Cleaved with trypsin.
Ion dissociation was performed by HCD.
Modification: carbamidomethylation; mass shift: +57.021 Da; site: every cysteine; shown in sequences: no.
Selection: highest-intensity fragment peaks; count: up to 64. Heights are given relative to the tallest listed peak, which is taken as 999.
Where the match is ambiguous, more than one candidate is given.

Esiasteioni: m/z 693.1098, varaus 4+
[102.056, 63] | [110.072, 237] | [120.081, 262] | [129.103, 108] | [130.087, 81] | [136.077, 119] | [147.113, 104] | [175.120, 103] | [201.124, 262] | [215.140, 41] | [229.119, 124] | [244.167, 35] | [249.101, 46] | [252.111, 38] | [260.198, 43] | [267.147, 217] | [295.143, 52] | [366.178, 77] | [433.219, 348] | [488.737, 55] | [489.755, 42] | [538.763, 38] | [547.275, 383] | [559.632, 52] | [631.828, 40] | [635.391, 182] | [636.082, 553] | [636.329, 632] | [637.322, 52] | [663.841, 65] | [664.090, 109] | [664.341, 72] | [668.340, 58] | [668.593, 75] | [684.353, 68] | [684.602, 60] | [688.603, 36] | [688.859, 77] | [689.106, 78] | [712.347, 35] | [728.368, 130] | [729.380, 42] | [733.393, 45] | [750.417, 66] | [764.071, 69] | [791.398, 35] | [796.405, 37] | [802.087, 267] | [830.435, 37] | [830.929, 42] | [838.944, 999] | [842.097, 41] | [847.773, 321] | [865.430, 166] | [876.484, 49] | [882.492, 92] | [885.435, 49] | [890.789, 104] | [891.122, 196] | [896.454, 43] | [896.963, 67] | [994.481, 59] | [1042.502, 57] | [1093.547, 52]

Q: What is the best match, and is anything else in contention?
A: VEHNQRTLDPNSPRDFIDSFLIR
Probability: 0.99

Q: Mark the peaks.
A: y1 175.120, y5 635.391, y6 750.417, y12²⁺ 733.393, y14²⁺ 838.944, y14³⁺ 559.632, y15²⁺ 896.454, y19³⁺ 764.071, y20³⁺ 802.087, y21³⁺ 847.773, y21⁴⁺ 636.082, y22³⁺ 890.789, y22⁴⁺ 668.340, b2 229.119, b3 366.178, b7 865.430, b7²⁺ 433.219, b9 1093.547, b9²⁺ 547.275, b18³⁺ 712.347, y14-NH3²⁺ 830.435, b9-NH3²⁺ 538.763, a2 201.124, precursor-H2O⁴⁺ 688.603, precursor-NH3⁴⁺ 688.859, internal TL 215.140, internal HN 252.111, immonium E 102.056, immonium H 110.072, immonium F 120.081, y21⁴⁺ iso1 636.329, y22⁴⁺ iso1 668.593, precursor-NH3⁴⁺ iso1 689.106, y14-NH3²⁺ iso1 830.929, y22³⁺ iso1 891.122, y15²⁺ iso1 896.963